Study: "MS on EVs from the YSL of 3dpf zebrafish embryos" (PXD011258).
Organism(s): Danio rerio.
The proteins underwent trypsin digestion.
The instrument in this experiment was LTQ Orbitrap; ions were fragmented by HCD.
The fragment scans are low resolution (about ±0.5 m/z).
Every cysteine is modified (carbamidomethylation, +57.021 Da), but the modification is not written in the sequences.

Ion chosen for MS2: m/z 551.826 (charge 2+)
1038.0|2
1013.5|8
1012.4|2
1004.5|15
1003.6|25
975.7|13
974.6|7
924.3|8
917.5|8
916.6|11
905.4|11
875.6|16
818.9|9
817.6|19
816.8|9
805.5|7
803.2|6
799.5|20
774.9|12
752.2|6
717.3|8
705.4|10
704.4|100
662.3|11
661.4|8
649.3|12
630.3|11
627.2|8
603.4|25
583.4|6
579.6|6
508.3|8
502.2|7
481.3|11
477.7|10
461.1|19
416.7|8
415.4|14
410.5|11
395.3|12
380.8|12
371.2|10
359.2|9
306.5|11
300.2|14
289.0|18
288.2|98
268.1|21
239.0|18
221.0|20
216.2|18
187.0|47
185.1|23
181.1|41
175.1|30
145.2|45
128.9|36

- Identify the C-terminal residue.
  Arginine, i.e. R.

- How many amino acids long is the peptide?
  It has 10 residues.

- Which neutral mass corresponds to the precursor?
  1101.637 Da, where the mass equals 2 times (m/z − 1.00728).

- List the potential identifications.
  VSVITLSDIR
Estimated probability: 0.99

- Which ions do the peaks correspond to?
  * 175.1 = y1 +R
* 288.2 = y2 +I
* 603.4 = y5 +LSD
* 704.4 = y6 +T
* 817.6 = y7 +I
* 916.6 = y8 +V
* 1003.6 = y9 +S
* 187.0 = b2 +VS
* 799.5 = y7-18
* 268.1 = b3-18
* 371.2 = a4
* 705.4 = y6 iso1
* 917.5 = y8 iso1
* 1004.5 = y9 iso1

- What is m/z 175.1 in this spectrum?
  What appears at m/z 175.1 is y1, namely the last residue (R), charge 1+.

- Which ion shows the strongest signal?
  The ion y6 accounts for m/z 704.4: the last 6 residues (TLSDIR), charge 1+.